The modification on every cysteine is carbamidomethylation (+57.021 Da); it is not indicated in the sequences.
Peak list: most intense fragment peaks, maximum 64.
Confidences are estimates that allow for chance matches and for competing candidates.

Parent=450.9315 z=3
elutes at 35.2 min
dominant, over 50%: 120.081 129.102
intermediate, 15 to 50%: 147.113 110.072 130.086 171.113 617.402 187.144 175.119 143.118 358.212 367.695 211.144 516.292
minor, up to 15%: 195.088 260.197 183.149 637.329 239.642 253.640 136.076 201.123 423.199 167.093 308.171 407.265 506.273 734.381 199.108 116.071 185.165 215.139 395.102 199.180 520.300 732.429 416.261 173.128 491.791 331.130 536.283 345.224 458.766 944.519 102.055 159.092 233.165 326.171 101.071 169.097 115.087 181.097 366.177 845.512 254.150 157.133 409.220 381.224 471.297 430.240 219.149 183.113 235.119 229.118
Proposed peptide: PTIGHLDPLFIK, probability 99%
Modified residues: none
Calculated mass: 1349.7707 Da
Precursor error: +1.4 ppm
Matched intensity: 73%
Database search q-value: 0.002
Protein's organism: Aliivibrio salmonicida
Fragment assignments:
- immonium F, 120.081
- y1-H2O, 129.102
- y1, 147.113
- immonium H, 110.072
- y1-NH3, 130.086
- a2, 171.113
- y5, 617.402
- internal-TI-CO, 187.144
- internal-PLF, 358.212
- b7++, 367.695
- internal-PL, 211.144
- internal-GH, 195.088
- y2, 260.197
- internal-PL-CO, 183.149
- b5++, 253.640
- internal-LD-CO, 201.123
- internal-GHLD, 423.199
- internal-GH-CO, 167.093
- internal-IGH, 308.171
- y3, 407.265
- b5, 506.273
- b7, 734.381
- b2, 199.108
- internal-TI, 215.139
- y9++, 520.300
- y6, 732.429
- y8++, 491.791
- b9, 944.519
- internal-LDP, 326.171
- b2-H2O, 181.097
- internal-HLD, 366.177
- y7, 845.512
- internal-TIGH, 409.220
- internal-PLFI, 471.297
- internal-LD, 229.118

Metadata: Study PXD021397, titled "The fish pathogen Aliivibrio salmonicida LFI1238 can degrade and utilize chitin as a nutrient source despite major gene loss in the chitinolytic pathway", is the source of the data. Sample origin: Aliivibrio salmonicida LFI1238. Digested with trypsin. Fragmentation was carried out by HCD, with Q Exactive as the instrument.